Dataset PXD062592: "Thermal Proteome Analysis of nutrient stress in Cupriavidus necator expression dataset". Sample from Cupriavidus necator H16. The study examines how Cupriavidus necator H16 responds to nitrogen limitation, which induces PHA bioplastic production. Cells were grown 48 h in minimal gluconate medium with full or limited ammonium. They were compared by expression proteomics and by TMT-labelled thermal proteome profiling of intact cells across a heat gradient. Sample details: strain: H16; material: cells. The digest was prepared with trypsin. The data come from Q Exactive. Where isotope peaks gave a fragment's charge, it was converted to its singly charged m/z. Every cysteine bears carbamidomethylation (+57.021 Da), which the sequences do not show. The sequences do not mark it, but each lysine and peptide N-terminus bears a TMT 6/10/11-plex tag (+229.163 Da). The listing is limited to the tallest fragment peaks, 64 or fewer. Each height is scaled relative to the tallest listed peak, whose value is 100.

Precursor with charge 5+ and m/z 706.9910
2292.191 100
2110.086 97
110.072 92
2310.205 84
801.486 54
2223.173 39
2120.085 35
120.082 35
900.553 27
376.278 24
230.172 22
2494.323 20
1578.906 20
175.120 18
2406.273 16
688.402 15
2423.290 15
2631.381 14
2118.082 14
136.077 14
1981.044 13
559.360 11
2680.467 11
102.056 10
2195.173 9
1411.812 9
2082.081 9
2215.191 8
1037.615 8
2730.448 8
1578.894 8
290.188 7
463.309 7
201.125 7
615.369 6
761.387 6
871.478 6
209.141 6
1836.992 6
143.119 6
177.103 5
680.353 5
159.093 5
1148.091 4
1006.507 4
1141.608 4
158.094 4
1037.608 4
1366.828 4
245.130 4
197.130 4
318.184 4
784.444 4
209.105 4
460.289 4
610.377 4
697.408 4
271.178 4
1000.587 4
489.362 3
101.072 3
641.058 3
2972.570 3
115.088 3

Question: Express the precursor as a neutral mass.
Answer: 3529.919 Da [(m/z − 1.00728) × 5].

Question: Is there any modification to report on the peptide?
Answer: No modification to report.

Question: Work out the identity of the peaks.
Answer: 2292.191 b19-H2O, 2110.086 b17, 110.072 immonium H, 2310.205 b19, 801.486 y7, 2223.173 b18, 120.082 immonium F, 900.553 y8, 230.172 intact tag, 2494.323 b21, 175.120 y1, 2406.273 b20-NH3, 688.402 y6, 2423.290 b20, 2631.381 b22, 1981.044 b16, 559.360 y5, 102.056 immonium E, 2195.173 a18, 2082.081 a17, 2730.448 b23, 1578.894 b12, 201.125 int(LS), 1836.992 b14, 158.094 y1-NH3, 1037.608 y9, 1366.828 b10, 245.130 int(FP), 209.105 int(AH), 460.289 y4, 271.178 y2-NH3, 1000.587 b7, 2972.570 b25

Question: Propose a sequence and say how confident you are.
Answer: ARFPEIGPLRPDEESGELSLAHVLEVTALR (prob. 0.99)

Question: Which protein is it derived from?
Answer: Cyanophycin synthetase (cphA, Q0KDK0), residues 46 to 75.